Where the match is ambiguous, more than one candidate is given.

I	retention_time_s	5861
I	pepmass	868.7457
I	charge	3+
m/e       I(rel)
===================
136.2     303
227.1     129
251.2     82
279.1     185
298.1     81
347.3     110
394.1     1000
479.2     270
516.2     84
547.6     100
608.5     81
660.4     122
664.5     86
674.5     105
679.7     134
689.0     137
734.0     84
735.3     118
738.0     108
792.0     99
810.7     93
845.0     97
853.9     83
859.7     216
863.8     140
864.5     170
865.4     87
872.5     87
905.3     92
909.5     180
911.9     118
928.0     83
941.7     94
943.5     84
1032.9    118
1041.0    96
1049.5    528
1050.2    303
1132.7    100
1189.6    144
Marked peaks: y6 = 674.5, y10 = 1132.7, y11 = 1189.6, y14²⁺ = 792.0, y19²⁺ = 1049.5, y20³⁺ = 738.0, b2 = 279.1, b3 = 394.1, a2 = 251.2, a4 = 479.2, Imm-Y = 136.2
Matches:
1) YDDLPEAAFYMVGTIEDAQEKAK, probability 0.90
Formula: C116H174N26O40S
Precursor mass error: +2.0 ppm
Share of listed intensity explained: 46%
Bonds covered: 7 of 22
From protein: ATP synthase subunit beta (atpD, A0A1S1P256)
Location: 458-480
Neutral mass: 2603.215 Da
Residues whose order the peaks leave open: Y1-D2, P5-F9, Y10-V12, T14-D17, A18-K23

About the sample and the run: Organism: Methylorubrum extorquens PA1. The sample: strain: PA1; material: bacterial cells. Proteolytic enzyme: trypsin. Tandem mass spectra were obtained on Orbitrap Fusion by means of HCD fragmentation. MS2 resolution: low (0.5 m/z tolerance).